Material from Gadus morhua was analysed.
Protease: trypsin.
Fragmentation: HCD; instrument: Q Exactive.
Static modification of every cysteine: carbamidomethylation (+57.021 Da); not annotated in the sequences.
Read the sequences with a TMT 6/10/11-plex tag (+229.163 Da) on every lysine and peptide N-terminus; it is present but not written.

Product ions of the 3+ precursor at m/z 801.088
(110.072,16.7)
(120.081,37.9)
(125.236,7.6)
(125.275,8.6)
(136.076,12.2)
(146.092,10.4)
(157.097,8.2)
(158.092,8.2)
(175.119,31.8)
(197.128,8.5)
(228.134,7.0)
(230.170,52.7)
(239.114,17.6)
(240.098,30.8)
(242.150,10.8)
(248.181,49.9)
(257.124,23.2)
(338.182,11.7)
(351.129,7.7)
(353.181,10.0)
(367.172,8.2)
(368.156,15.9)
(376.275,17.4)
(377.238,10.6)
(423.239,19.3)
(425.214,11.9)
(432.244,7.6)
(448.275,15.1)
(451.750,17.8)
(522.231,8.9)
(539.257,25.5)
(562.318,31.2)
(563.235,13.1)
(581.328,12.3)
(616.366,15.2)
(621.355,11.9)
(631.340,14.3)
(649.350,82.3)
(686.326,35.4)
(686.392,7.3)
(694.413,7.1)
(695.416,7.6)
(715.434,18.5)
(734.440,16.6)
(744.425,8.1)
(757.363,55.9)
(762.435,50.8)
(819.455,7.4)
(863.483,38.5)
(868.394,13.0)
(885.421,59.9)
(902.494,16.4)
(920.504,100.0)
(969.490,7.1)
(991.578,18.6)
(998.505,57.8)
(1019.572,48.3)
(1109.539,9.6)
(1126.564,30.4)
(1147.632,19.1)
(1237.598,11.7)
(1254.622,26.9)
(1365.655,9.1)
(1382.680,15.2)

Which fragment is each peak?
| m/z | ion |
|---|---|
| 120.081 | F immonium |
| 136.076 | Y immonium |
| 157.097 | internal GV |
| 158.092 | y(1)-NH3+ |
| 175.119 | y(1)+ |
| 228.134 | internal VQ |
| 230.170 | whole tag |
| 242.150 | internal QL |
| 257.124 | internal QQ |
| 338.182 | y(2)+ |
| 377.238 | b(1)+ |
| 425.214 | y(3)+ |
| 448.275 | b(2)+ |
| 522.231 | y(4)-NH3+ |
| 539.257 | y(4)+ |
| 562.318 | b(3)+ |
| 621.355 | a(4)+ |
| 631.340 | b(4)-H2O+ |
| 649.350 | b(4)+ |
| 686.326 | y(5)+ |
| 734.440 | a(5)+ |
| 744.425 | b(5)-H2O+ |
| 757.363 | y(6)+ |
| 762.435 | b(5)+ |
| 863.483 | b(6)+ |
| 868.394 | y(7)-NH3+ |
| 885.421 | y(7)+ |
| 902.494 | b(7)-H2O+ |
| 920.504 | b(7)+ |
| 991.578 | a(8)+ |
| 998.505 | y(8)+ |
| 1019.572 | b(8)+ |
| 1109.539 | y(9)-NH3+ |
| 1126.564 | y(9)+ |
| 1147.632 | b(9)+ |
| 1237.598 | y(10)-NH3+ |
| 1254.622 | y(10)+ |
| 1365.655 | y(11)-NH3+ |
| 1382.680 | y(11)+ |

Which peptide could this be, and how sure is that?
FANSLTGVQQQLQAFNSYR
ID confidence: 0.99
Competing matches: -

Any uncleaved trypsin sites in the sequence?
None present.

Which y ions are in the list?
y1, y2, y3, y4, y5, y6, y7, y8, y9, y10 and y11.